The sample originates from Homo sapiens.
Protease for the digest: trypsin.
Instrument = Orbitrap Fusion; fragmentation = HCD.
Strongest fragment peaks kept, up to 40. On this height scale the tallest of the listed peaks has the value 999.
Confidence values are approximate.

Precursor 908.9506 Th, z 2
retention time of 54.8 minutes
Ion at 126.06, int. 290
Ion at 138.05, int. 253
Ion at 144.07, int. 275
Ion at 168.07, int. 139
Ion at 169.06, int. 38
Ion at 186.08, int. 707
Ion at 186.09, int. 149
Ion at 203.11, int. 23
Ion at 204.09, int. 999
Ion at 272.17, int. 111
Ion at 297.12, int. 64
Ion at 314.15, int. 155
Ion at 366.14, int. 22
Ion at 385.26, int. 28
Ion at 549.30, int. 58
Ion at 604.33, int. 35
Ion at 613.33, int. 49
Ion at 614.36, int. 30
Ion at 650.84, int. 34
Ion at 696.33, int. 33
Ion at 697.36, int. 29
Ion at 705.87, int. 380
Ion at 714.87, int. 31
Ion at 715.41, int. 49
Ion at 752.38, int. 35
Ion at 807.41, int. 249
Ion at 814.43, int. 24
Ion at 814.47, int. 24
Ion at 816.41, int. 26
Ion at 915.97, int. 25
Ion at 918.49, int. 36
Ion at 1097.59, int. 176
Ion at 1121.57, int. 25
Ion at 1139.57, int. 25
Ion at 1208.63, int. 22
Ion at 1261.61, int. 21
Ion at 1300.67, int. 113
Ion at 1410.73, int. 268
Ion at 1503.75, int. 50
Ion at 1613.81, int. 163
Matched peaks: y(12)-H2O++ (807.41) | y(12)-H2O (1613.81) | b(3) (314.15) | b(2) (186.09) | y(2) (272.17) | b(3)-NH3 (297.12) | y(11) (1503.75) | b(2)-NH3 (169.06) | y(11)++ (752.38) | b(7) (696.33) | y(3) (385.26) | y(12)++ (816.41) | y(7) (1121.57)
Putative peptide: GQQPADVT(hexnac)GT(hexnac)ALPR
Confidence in the match: 0.40
Observed mass: 1815.887 Da